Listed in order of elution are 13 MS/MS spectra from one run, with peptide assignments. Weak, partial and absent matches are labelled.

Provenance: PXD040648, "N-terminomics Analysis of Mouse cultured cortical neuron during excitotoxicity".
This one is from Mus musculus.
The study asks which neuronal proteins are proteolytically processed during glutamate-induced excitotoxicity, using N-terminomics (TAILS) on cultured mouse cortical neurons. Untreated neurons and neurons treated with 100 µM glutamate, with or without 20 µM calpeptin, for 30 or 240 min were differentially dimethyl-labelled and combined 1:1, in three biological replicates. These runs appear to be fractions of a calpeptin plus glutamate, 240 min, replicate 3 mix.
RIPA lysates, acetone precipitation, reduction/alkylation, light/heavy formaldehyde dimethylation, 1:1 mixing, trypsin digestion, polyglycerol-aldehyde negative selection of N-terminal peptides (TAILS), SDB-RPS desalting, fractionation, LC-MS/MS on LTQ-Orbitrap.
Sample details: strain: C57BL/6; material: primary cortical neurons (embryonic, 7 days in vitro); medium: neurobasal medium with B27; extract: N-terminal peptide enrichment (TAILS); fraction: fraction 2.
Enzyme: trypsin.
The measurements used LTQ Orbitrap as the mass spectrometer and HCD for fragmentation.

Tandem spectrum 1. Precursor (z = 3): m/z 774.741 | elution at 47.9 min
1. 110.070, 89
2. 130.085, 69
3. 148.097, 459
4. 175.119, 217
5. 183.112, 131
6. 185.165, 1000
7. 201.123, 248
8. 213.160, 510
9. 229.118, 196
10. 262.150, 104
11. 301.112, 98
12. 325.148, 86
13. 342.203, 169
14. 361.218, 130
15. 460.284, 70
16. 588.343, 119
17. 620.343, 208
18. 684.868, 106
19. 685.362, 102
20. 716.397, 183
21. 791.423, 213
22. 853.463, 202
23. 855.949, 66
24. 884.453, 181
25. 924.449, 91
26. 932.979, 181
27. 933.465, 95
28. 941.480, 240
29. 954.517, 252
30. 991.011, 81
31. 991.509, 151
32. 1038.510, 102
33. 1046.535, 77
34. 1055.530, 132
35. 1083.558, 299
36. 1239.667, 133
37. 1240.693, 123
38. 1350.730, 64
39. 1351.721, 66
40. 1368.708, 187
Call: LVEVNGENVEK[Dimethyl]ETHQQVVSR
Estimated confidence: 0.90
Fragment matches:
175.119	y1
262.150	y2
361.218	y3
460.284	y4
588.343	y5
716.397	y6
853.463	y7
954.517	y8
1083.558	y9
684.868	y11++
791.423	y13++
855.949	y14++
884.453	y15++
941.480	y16++
991.011	y17++
1055.530	y18++
213.160	b2
342.203	b3
1239.667	b11
620.343	b11++
1368.708	b12
1350.730	y11-H2O
1351.721	y11-NH3
932.979	y16-NH3++
1046.535	y18-H2O++
185.165	a2
201.123	int(VE-CO)
229.118	int(VE)
301.112	int(NGE)
110.070	immonium H
991.509	y17++ 13C

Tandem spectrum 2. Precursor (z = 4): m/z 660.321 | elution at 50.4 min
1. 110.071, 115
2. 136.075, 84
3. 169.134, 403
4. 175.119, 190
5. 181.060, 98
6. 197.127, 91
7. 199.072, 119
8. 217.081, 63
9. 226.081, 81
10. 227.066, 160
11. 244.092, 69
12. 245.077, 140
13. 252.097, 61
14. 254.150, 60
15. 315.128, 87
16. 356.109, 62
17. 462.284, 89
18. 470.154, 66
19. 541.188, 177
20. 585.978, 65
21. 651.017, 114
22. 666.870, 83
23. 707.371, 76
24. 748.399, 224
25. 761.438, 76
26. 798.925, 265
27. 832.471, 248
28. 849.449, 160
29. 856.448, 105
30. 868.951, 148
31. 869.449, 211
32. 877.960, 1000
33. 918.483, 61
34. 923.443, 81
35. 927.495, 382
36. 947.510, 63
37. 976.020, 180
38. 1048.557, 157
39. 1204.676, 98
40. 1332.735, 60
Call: EDENAEPVGTTYQK[Dimethyl]TDAAVEMK[Dimethyl]R
Estimated confidence: 0.90
Fragment matches:
175.119	y1
462.284	y3
761.438	y6
832.471	y7
1204.676	y10
1332.735	y11
666.870	y11++
748.399	y12++
798.925	y13++
849.449	y14++
877.960	y15++
927.495	y16++
976.020	y17++
651.017	y17+++
245.077	b2
868.951	y15-H2O++
869.449	y15-NH3++
918.483	y16-H2O++
227.066	b2-H2O
356.109	b3-H2O
470.154	b4-H2O
541.188	b5-H2O
217.081	a2
169.134	int(PV-CO)
197.127	int(PV)
226.081	int(EN-H2O)
244.092	int(EN)
254.150	int(PVG)
315.128	int(ENA)
136.075	immonium Y

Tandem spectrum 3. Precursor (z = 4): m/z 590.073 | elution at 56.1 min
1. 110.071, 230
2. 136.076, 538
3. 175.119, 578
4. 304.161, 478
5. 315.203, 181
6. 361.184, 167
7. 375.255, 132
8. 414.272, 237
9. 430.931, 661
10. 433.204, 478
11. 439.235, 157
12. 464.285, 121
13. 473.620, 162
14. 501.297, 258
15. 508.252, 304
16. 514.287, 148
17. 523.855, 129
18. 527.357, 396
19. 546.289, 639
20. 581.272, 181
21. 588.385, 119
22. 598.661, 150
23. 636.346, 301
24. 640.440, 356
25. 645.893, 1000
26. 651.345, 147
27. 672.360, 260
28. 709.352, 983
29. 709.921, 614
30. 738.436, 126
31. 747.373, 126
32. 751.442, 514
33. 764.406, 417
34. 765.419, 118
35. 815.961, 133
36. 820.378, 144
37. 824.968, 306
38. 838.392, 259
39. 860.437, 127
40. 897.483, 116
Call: GTK[Dimethyl]VILHLK[Dimethyl]EDQTEYLEER
Estimated confidence: 0.85
Could also be: none of these [0.15]
Fragment matches:
175.119	y1
304.161	y2
433.204	y3
546.289	y4
709.352	y5
838.392	y6
315.203	b3
414.272	b4
527.357	b5
640.440	b6
523.855	b9++
588.385	b10++
645.893	b11++
430.931	b11+++
709.921	b12++
473.620	b12+++
824.968	b14++
820.378	y6-H2O
751.442	b13-H2O++
815.961	b14-H2O++
514.287	int(LK[Dimethyl]ED)
110.071	immonium H
136.076	immonium Y

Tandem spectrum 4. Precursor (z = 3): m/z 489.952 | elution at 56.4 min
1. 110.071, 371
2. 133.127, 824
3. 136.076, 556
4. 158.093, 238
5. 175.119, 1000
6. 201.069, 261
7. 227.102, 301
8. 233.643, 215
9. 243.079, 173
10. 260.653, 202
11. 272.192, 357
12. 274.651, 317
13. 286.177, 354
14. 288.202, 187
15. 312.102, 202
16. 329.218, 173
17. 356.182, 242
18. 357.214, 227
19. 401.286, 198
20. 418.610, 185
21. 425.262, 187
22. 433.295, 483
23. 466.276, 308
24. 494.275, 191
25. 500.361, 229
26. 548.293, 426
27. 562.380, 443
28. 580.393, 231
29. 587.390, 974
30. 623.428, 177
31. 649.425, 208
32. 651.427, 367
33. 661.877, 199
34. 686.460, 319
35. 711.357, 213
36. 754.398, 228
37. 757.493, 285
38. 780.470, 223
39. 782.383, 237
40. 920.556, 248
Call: R[Dimethyl]HPEYAVSVLLR
Estimated confidence: 0.85
Could also be: none of these [0.15]
Fragment matches:
175.119	y1
288.202	y2
401.286	y3
500.361	y4
587.390	y5
686.460	y6
757.493	y7
920.556	y8
548.293	b4
274.651	b4++
711.357	b5
356.182	b5++
782.383	b6
158.093	y1-NH3
754.398	a6
227.102	int(PE)
286.177	int(VSV)
357.214	int(AVSV)
110.071	immonium H
136.076	immonium Y

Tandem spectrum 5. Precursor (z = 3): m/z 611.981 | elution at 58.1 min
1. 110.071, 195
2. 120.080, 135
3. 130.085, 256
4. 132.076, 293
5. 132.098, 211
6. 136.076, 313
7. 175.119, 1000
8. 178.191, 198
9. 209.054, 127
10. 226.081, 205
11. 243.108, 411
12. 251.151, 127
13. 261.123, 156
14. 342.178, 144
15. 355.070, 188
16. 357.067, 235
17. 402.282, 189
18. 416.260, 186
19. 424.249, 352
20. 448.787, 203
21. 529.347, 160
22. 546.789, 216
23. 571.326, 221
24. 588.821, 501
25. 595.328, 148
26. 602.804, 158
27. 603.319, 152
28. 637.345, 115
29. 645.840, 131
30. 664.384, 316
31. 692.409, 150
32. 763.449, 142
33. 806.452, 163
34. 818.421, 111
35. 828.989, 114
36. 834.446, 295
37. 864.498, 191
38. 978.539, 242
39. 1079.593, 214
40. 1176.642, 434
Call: NQVAMNPTNTVFDAK[Dimethyl]R
Estimated confidence: 0.90
Fragment matches:
175.119	y1
402.282	y3
664.384	y5
763.449	y6
864.498	y7
978.539	y8
1079.593	y9
1176.642	y10
588.821	y10++
645.840	y11++
243.108	b2
342.178	b3
226.081	b2-NH3
120.080	immonium F

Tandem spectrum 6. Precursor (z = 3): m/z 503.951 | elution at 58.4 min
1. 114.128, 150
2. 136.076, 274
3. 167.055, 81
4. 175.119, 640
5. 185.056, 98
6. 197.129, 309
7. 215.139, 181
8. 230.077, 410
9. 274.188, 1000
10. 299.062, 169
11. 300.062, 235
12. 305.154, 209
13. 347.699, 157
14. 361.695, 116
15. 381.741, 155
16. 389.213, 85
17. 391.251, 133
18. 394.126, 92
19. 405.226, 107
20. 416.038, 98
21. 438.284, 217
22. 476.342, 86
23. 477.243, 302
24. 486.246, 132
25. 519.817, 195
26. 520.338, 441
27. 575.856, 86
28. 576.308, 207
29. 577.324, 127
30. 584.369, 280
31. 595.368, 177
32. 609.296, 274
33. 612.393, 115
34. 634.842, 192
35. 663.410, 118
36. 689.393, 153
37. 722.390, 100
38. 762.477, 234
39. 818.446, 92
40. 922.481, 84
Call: [Dimethyl]-SQIHDIVLVGGSTR
Estimated confidence: 0.90
Fragment matches:
175.119	y1
477.243	y5
576.308	y6
689.393	y7
577.324	y11++
609.296	b5
305.154	b5++
722.390	b6
361.695	b6++

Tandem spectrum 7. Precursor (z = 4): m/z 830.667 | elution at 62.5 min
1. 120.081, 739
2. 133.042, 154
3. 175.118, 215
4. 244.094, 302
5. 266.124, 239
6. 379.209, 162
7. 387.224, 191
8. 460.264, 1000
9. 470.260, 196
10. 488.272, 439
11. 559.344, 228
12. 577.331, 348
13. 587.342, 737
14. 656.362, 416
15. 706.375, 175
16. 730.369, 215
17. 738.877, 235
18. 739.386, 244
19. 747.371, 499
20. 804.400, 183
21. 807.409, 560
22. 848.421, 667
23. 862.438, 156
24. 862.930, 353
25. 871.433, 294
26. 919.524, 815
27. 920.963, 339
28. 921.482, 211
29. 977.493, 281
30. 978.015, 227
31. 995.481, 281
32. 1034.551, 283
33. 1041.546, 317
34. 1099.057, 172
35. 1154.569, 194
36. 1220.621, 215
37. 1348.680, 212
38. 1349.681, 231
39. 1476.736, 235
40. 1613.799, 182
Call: K[Dimethyl]TETVC[Carbamidomethyl]TFQDGALVQHQQWDGK[Dimethyl]ESTITR
Estimated confidence: 0.75
Could also be: [Dimethyl]-KTETVC[Carbamidomethyl]TFQDGALVQHQQWDGK[Dimethyl]ESTITR [0.10]; none of these [0.15]
The doubt is over which residue is modified.
Fragment matches under the best match:
175.118	y1
577.331	y5
706.375	y6
919.524	y8
460.264	y8++
1034.551	y9
1220.621	y10
1348.680	y11
1476.736	y12
738.877	y12++
1613.799	y13
807.409	y13++
871.433	y14++
920.963	y15++
977.493	y16++
1041.546	y18++
1099.057	y19++
387.224	b3
488.272	b4
587.342	b5
747.371	b6
848.421	b7
995.481	b8
730.369	y12-NH3++
862.438	y14-H2O++
862.930	y14-NH3++
1154.569	y20-NH3++
470.260	b4-H2O
559.344	a5
244.094	int(QD)
266.124	int(QH)
120.081	immonium F
133.042	immonium C(cam)
1349.681	y11 13C

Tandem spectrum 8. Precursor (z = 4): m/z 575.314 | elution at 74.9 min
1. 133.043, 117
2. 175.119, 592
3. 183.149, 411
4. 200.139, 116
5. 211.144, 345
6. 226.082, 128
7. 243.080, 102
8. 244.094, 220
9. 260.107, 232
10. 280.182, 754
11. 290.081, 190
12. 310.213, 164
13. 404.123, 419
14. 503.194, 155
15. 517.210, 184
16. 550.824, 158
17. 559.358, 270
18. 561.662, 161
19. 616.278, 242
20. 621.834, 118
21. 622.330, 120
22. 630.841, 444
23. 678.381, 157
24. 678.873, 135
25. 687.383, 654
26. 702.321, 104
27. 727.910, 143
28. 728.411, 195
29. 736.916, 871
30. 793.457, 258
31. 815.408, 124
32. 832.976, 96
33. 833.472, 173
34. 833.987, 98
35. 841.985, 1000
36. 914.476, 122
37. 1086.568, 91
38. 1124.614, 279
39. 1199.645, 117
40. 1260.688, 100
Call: VC[Carbamidomethyl]ENIPIVLC[Carbamidomethyl]GNK[Dimethyl]VDIK[Dimethyl]DR
Estimated confidence: 0.85
Could also be: none of these [0.15]
Fragment matches:
175.119	y1
559.358	y4
280.182	y4++
550.824	y9++
1260.688	y10
630.841	y10++
687.383	y11++
736.916	y12++
793.457	y13++
841.985	y14++
561.662	y14+++
260.107	b2
503.194	b4
616.278	b5
621.834	y10-H2O++
622.330	y10-NH3++
678.381	y11-H2O++
678.873	y11-NH3++
727.910	y12-H2O++
728.411	y12-NH3++
832.976	y14-H2O++
833.472	y14-NH3++
183.149	int(IP-CO)
211.144	int(IP)
226.082	int(EN-H2O)
244.094	int(EN)
290.081	int(C[Carbamidomethyl]E)
310.213	int(PIV)
404.123	int(C[Carbamidomethyl]EN)
517.210	int(C[Carbamidomethyl]ENI)
133.043	immonium C(cam)

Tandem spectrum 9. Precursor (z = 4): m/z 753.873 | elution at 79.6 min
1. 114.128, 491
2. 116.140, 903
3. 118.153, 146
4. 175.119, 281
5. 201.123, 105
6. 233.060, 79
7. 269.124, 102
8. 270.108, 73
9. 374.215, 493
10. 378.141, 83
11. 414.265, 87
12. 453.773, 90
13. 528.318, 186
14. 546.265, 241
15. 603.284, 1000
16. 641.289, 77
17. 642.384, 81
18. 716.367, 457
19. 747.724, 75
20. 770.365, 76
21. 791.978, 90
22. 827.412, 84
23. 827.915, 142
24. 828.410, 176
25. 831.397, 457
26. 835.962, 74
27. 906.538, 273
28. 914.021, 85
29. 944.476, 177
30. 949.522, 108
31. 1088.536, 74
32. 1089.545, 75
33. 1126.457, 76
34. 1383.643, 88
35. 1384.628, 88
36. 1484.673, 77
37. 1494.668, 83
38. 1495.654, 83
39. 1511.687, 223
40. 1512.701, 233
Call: [Dimethyl:2H(4)]-LQAALDNEAGGRPAMEPGNGSLDLGGDAAGR
Estimated confidence: 0.40
Could also be: none of these [0.60]
Fragment matches:
175.119	y1
374.215	y4
546.265	y6
603.284	y7
716.367	y8
831.397	y9
944.476	y10
1088.536	y12
118.153	a1
201.123	int(SL)
269.124	int(PGN)
1089.545	y12 13C

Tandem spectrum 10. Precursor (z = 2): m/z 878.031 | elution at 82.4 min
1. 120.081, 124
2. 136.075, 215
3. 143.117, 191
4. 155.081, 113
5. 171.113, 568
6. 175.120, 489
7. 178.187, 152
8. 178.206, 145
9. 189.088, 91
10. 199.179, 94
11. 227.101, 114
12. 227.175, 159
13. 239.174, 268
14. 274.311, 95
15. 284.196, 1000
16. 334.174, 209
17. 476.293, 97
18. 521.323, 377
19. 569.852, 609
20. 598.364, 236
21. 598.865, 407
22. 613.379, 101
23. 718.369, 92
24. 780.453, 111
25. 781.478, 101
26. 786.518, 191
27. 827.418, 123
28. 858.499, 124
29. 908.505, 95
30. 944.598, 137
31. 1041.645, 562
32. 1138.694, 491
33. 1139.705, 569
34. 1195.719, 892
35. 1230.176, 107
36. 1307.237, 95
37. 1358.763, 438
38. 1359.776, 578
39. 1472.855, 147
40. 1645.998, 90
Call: GILLYGPPGTGK[Dimethyl]TLIAR
Estimated confidence: 0.80
Could also be: none of these [0.20]
Fragment matches:
175.120	y1
786.518	y7
944.598	y9
1041.645	y10
521.323	y10++
1138.694	y11
569.852	y11++
1195.719	y12
598.364	y12++
1358.763	y13
171.113	b2
284.196	b3
143.117	a2
155.081	int(GP)
199.179	int(IL-CO)
227.175	int(IL)
334.174	int(LYG)
136.075	immonium Y
1139.705	y11 13C
1359.776	y13 13C

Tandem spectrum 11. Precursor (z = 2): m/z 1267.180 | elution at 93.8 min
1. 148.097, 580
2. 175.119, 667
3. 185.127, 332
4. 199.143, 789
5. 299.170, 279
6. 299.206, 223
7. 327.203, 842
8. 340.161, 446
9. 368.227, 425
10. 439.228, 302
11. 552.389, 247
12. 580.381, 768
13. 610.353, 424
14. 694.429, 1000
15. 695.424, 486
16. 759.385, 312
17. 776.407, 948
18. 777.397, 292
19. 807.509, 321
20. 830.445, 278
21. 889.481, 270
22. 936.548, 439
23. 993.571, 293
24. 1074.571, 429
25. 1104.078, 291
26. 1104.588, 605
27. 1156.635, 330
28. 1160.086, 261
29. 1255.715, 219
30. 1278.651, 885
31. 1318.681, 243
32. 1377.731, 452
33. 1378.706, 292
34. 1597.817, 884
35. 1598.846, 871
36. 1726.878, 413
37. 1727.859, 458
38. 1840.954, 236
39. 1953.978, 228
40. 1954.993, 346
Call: [Dimethyl]-VAQPK[Dimethyl]NLEGYVGFANLPNQVYR
Estimated confidence: 0.90
Fragment matches:
175.119	y1
776.407	y6
889.481	y7
1074.571	y9
1278.651	y11
1377.731	y12
1597.817	y14
1726.878	y15
1953.978	y17
1104.078	y19++
199.143	b2
327.203	b3
580.381	b5
694.429	b6
807.509	b7
936.548	b8
993.571	b9
1156.635	b10
1255.715	b11
759.385	y6-NH3
299.206	a3
552.389	a5
299.170	int(ANL)
340.161	int(PNQ)
368.227	int(PK[Dimethyl]N)
439.228	int(NLPN)
610.353	int(PK[Dimethyl]NLE)
1104.588	y19++ 13C
1954.993	y17 13C

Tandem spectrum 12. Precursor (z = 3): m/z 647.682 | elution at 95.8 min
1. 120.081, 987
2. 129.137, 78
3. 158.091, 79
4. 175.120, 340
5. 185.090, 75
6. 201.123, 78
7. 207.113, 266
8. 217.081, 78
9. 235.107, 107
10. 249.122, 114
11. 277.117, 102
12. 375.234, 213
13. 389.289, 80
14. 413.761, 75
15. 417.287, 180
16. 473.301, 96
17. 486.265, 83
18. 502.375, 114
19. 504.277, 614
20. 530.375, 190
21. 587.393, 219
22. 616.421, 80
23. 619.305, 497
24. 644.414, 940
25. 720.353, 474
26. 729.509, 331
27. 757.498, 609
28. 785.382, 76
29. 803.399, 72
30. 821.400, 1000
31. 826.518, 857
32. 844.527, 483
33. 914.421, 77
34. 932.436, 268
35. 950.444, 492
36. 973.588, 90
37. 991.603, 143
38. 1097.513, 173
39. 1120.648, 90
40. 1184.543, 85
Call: K[Dimethyl]LFIGGLSFETTDESLR
Estimated confidence: 0.85
Could also be: none of these [0.15]
Fragment matches:
175.120	y1
375.234	y3
504.277	y4
619.305	y5
720.353	y6
821.400	y7
950.444	y8
1097.513	y9
1184.543	y10
417.287	b3
530.375	b4
587.393	b5
644.414	b6
757.498	b7
844.527	b8
991.603	b9
1120.648	b10
158.091	y1-NH3
486.265	y4-H2O
803.399	y7-H2O
932.436	y8-H2O
826.518	b8-H2O
413.761	b8-H2O++
973.588	b9-H2O
129.137	a1
389.289	a3
502.375	a4
616.421	a6
201.123	int(LS)
207.113	int(SF-CO)
217.081	int(TD)
235.107	int(SF)
249.122	int(FE-CO)
277.117	int(FE)
120.081	immonium F

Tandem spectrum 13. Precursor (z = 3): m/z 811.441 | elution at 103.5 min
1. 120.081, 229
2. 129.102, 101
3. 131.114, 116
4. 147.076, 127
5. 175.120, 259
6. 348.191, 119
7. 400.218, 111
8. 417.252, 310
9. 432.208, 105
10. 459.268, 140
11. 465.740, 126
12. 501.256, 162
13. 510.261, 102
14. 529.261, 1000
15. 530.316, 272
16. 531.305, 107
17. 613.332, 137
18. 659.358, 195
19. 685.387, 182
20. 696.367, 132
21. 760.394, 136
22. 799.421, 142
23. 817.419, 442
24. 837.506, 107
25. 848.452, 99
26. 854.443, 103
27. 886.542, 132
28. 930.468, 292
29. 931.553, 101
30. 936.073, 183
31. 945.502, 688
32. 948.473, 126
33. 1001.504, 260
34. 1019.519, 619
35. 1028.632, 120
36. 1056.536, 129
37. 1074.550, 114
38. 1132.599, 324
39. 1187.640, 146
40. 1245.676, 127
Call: GADK[Dimethyl]VNTFSALLLEPYK[Dimethyl]PPSTQ
Estimated confidence: 0.85
Could also be: none of these [0.15]
Fragment matches:
147.076	y1
432.208	y4
529.261	y5
685.387	y6
848.452	y7
945.502	y8
1074.550	y9
1187.640	y10
400.218	b4
613.332	b6
948.473	b9
1019.519	b10
510.261	b10++
1132.599	b11
1245.676	b12
1056.536	y9-H2O
696.367	b7-H2O
930.468	b9-H2O
465.740	b9-H2O++
1001.504	b10-H2O
501.256	b10-H2O++
417.252	int(PYK[Dimethyl])
120.081	immonium F